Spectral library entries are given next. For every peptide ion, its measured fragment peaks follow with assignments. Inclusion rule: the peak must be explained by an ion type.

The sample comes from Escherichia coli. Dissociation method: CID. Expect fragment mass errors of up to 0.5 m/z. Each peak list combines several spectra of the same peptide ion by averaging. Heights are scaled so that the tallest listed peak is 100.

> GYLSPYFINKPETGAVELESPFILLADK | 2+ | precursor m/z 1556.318
559.4 = 6 y5+ | 810.4 = 7 b7-H2O+ | 828.3 = 6 b7+ | 916.6 = 16 y8+ or y17++ | 923.5 = 9 b8-H2O+ |
941.4 = 9 b8+ | 1003.5 = 24 y9+ | 1004.6 = 9 y9+ isotope | 1055.6 = 5 b9+ | 1132.6 = 8 y10+ |
1133.6 = 5 y10+ isotope | 1216.4 = 9 y22++ | 1245.7 = 19 y11+ | 1246.6 = 9 y11+ isotope | 1346.4 = 30 y24++ |
1374.7 = 14 y12+ | 1375.8 = 8 y12+ isotope | 1390.0 = 19 y25++ or b25++ | 1409.7 = 8 b12+ | 1410.7 = 5 b12+ isotope |
1473.8 = 9 y13+ | 1474.8 = 8 y13+ isotope | 1483.4 = 26 b27++ | 1510.7 = 6 b13+ | 1601.8 = 8 y15+ |
1602.7 = 6 y15+ isotope | 1638.8 = 5 b15+ | 1702.8 = 12 y16+ | 1703.9 = 8 y16+ isotope | 1737.8 = 11 b16+ |
1738.8 = 8 b16+ isotope | 1866.9 = 15 b17+ | 1867.9 = 10 b17+ isotope | 1910.9 = 11 y18-H2O+ | 1912.0 = 9 y18-H2O+ isotope |
1929.0 = 100 y18+ | 1930.0 = 75 y18+ isotope | 1980.0 = 8 b18+ | 1981.0 = 7 b18+ isotope
Reliability: very high, 99%

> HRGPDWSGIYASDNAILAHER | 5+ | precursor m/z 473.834
399.9 = 10 y11+++ | 414.5 = 12 b11+++ | 447.6 = 64 b8++ | 503.8 = 100 b9++ | 512.3 = 2 y4+ |
519.9 = 13 y9++ or b14+++ | 563.5 = 83 y10++ | 585.5 = 58 b10++ | 590.0 = 15 y11-H2O++ | 598.9 = 58 y11++ |
621.0 = 16 b11++ | 625.4 = 4 y5+ | 680.3 = 19 y12++
Reliability: very high, 99%